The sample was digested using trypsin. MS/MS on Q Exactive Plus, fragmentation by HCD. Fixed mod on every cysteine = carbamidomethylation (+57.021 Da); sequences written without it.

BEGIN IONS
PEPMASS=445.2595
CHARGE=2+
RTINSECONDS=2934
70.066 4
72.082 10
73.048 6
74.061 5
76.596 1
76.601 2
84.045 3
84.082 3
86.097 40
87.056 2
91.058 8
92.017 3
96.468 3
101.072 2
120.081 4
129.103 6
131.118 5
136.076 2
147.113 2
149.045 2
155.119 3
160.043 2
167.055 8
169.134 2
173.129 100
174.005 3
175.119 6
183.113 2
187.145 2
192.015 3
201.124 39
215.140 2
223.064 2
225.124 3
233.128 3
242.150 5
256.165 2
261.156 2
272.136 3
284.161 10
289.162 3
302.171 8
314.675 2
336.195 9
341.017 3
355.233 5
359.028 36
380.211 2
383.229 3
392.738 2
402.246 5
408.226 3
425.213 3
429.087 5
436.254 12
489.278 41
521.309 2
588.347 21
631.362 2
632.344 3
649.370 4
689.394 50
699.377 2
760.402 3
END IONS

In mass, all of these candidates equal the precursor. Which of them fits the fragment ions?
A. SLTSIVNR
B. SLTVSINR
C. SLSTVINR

(B)

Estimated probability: 99%
Assignments:
- 72.082: Imm-V
- 74.061: Imm-T
- 86.097: Imm-L/I
- 87.056: Imm-N
- 173.129: a2
- 175.119: y1
- 183.113: b2-H2O
- 187.145: int LT-CO
- 201.124: b2
- 215.140: int LT
- 272.136: y2-NH3
- 284.161: b3-H2O
- 289.162: y2
- 302.171: b3
- 336.195: y6-H2O^2+
- 383.229: b4-H2O
- 392.738: y7-H2O^2+
- 402.246: y3
- 436.254: precursor-H2O^2+
- 489.278: y4
- 588.347: y5
- 689.394: y6